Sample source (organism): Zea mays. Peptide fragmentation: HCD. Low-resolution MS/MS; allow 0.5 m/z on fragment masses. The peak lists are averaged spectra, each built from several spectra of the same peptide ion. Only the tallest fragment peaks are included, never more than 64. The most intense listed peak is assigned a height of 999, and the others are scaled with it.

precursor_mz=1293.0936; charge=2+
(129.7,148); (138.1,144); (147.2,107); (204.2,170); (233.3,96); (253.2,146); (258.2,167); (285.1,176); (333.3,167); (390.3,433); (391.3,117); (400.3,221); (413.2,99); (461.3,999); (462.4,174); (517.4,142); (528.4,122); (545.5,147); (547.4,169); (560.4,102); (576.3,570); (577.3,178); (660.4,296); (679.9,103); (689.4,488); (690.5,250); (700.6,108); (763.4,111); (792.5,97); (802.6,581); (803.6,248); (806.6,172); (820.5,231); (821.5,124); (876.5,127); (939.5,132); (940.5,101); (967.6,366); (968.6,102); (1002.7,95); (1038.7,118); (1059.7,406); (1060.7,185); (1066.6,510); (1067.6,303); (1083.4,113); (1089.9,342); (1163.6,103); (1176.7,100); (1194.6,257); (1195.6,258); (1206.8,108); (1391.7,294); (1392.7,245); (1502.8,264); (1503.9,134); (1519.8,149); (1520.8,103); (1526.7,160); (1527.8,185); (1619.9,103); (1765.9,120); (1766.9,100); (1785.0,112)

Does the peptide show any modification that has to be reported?
Yes. Present: carbamidomethylation on C6 and carbamidomethylation on C11.

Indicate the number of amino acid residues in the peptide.
Length: 23 residues.

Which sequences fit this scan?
{"LFFHDC[Carbamidomethyl]FVQGC[Carbamidomethyl]DGSILLDAGGEK": "firm, 99%"}

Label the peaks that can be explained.
- y1+, 147.2
- a2+, 233.3
- y2-H2O+, 258.2
- y3+, 333.3
- y4+, 390.3
- y4+ isotope, 391.3
- y5+, 461.3
- y5+ isotope, 462.4
- a4+, 517.4
- b4-NH3+, 528.4
- b4+, 545.5
- y6+, 576.3
- y6+ isotope, 577.3
- b5+, 660.4
- y7+, 689.4
- y7+ isotope, 690.5
- a6+ or b13++, 792.5
- y8+, 802.6
- y8+ isotope, 803.6
- b6+, 820.5
- b6+ isotope, 821.5
- a7+, 939.5
- b7+, 967.6
- b7+ isotope, 968.6
- y10+, 1002.7
- y11+, 1059.7
- y11+ isotope, 1060.7
- b8+, 1066.6
- b8+ isotope, 1067.6
- y20++, 1089.9
- b9-H2O+, 1176.7
- b9+, 1194.6
- y14+, 1391.7
- y14+ isotope, 1392.7
- y15-NH3+, 1502.8
- y15-NH3+ isotope, 1503.9
- y15+, 1519.8
- y15+ isotope, 1520.8
- b12+, 1526.7
- b12+ isotope, 1527.8
- y17+ or b15-H2O+, 1765.9

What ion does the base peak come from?
For m/z 461.3, the assignment is y5+: the last 5 residues (AGGEK), charge 1+.

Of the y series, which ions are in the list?
y1, y3, y4, y5, y6, y7, y8, y10, y11, y14, y15 and y20.

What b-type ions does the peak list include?
b4, b5, b6, b7, b8, b9 and b12.